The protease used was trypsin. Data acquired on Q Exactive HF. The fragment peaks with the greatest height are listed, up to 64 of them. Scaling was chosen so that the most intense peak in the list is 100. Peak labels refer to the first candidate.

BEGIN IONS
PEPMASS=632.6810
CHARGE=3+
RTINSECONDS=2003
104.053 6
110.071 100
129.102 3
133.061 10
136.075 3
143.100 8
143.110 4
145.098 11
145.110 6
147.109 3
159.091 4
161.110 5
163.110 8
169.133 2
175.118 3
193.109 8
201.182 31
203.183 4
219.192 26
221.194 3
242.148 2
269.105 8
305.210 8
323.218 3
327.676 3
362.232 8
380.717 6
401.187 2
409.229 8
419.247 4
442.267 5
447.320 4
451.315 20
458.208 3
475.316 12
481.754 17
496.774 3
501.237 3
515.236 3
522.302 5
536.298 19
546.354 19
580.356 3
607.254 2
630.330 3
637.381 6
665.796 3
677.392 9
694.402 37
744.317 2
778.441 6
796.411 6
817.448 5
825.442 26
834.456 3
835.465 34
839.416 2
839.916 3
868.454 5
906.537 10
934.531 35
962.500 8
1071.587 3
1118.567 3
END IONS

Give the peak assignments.
451.315  y1
580.356  y2
637.381  y3
694.402  y4
825.442  y5
962.500  y6
481.754  y6++
362.232  b1
475.316  b2
546.354  b3
677.392  b4
778.441  b5
835.465  b6
934.531  b7
1071.587  b8
536.298  b8++
630.330  b10++
817.448  b6-H2O
447.320  a2
906.537  a7
269.105  internal-HM
104.053  imm M
110.071  imm H
305.210  intact tag

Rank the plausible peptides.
{"(itraq8)-GLAMTGVHMGGEK(itraq8)": "confident, 99%"}

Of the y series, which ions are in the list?
y1, y2, y3, y4, y5 and y6.